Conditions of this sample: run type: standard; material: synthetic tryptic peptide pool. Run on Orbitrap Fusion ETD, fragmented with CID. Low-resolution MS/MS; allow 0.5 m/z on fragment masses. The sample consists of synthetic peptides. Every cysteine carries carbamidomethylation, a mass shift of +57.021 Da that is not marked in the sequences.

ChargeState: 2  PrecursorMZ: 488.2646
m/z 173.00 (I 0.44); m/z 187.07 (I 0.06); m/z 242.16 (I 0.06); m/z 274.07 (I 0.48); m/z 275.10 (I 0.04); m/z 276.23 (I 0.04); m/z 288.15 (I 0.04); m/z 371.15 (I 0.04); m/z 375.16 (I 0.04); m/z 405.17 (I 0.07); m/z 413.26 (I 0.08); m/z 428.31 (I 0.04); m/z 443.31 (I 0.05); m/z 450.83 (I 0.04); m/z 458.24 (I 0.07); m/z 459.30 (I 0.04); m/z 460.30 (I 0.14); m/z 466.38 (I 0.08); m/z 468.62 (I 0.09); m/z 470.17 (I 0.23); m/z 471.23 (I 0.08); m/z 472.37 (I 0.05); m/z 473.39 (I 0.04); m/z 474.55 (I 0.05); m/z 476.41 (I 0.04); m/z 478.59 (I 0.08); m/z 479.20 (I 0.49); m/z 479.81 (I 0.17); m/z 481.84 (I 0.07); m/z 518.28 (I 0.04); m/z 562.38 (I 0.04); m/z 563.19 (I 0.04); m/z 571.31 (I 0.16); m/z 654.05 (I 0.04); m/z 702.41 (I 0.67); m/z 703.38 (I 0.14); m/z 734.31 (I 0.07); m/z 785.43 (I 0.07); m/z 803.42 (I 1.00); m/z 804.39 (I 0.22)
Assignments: 173.00 is y2, 242.16 is b2, 274.07 is y3, 371.15 is b3, 405.17 is y4, 458.24 is b4, 479.20 is parent-H2O^2, 518.28 is y5, 571.31 is b5, 702.41 is b6, 703.38 is b6 iso1, 734.31 is y7, 785.43 is b7-H2O, 803.42 is b7, 804.39 is b7 iso1
Hits:
  LKESLMTPG (almost certain, 99%)
Modified residues: none
Calculated monoisotopic mass: 974.5107 Da
Share of listed intensity explained: 71%
Bond coverage: 6 of 8
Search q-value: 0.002
Cleavage: one end was not made by the enzyme